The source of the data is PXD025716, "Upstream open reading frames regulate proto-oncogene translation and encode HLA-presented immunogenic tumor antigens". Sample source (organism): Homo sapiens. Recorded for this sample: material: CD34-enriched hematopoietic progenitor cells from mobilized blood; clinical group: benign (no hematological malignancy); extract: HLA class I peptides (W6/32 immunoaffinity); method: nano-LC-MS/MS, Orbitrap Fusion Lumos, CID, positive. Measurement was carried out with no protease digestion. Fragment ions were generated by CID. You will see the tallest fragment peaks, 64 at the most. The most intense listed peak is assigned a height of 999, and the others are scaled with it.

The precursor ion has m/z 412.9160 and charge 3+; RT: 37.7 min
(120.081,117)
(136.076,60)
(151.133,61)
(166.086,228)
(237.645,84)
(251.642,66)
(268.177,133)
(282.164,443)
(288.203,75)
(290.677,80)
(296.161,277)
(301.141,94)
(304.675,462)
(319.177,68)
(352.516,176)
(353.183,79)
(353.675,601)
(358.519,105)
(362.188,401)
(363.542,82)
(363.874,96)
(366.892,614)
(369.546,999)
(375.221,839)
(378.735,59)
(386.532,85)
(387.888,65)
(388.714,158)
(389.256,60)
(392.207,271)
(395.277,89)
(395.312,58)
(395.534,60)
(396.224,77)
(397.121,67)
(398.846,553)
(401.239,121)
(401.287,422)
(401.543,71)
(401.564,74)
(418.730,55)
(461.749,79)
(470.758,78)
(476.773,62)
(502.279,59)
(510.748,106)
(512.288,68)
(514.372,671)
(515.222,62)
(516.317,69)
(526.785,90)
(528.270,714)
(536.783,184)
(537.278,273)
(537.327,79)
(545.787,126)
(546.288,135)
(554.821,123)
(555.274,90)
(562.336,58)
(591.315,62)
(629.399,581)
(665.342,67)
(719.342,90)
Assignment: KRWHDLLRL (confidence 99%)
Molecular formula: C57H93N19O12 | Precursor mass error: +0.9 ppm | Intensity explained: 39% | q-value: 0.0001 | Protein: Midasin (MDN1, Q9NU22) | Position in protein: 759-767 | Measured neutral mass: 1235.726 Da
Annotation: 288.20 is y(2), 401.29 is y(3), 514.37 is y(4), 629.40 is y(5), 476.77 is y(7)^2, 554.82 is y(8)^2, 304.68 is b(4)^2, 362.19 is b(5)^2, 418.73 is b(6)^2, 375.22 is y(6)-NH3^2, 268.18 is b(2)-NH3, 591.32 is b(4)-NH3, 296.16 is b(4)-NH3^2, 353.18 is b(5)-H2O^2, 353.68 is b(5)-NH3^2